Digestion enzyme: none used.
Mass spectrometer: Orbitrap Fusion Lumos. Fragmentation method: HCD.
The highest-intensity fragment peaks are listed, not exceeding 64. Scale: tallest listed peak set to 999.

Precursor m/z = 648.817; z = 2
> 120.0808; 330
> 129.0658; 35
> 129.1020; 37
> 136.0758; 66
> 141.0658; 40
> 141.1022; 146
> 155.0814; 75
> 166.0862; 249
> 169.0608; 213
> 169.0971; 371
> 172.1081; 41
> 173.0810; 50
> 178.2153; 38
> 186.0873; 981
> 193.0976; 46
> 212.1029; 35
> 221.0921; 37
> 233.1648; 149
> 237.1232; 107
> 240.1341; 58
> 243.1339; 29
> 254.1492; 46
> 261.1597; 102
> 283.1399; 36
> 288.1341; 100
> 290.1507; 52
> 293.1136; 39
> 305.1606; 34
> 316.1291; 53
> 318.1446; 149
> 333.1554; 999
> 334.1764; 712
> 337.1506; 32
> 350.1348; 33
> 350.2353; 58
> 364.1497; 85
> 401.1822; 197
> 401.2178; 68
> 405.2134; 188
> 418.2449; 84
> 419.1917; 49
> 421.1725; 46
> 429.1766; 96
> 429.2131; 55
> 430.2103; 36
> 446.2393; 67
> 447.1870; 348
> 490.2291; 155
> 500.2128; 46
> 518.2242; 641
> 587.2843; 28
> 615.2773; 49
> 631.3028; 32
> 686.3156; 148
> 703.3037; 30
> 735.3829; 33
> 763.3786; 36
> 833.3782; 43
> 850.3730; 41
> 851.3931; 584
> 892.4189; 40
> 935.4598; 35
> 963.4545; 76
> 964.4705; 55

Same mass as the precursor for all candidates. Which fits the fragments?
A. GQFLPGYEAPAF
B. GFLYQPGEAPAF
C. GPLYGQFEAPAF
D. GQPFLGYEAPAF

Choice A, GQFLPGYEAPAF. Match counts for b and y ions: 12 for A, 7 for B, 8 for C and 10 for D.

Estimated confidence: secure
Peak assignments: y1 166.09, y2 237.12, y3 334.18, y4 405.21, y8 851.39, y9 964.47, b2 186.09, b3 333.16, b4 446.24, b7 763.38, b8 892.42, b9 963.45, y8-18 833.38, b2-17 169.06, b3-17 316.13, b4-17 429.21, a3 305.16, a4 418.24, a7 735.38, a9 935.46, int. AP-28 141.10, int. PG 155.08, int. AP 169.10, int. GY-28 193.10, int. GY 221.09, int. FL-28 233.16, int. APA 240.13, int. FL 261.16, int. YE 293.11, int. PGY 318.14, int. GYE 350.13, int. YEA 364.15, int. GYEA 421.17, int. PGYE 447.19, int. PGYEA 518.22, int. PGYEAP 615.28, F immonium 120.08, Y immonium 136.08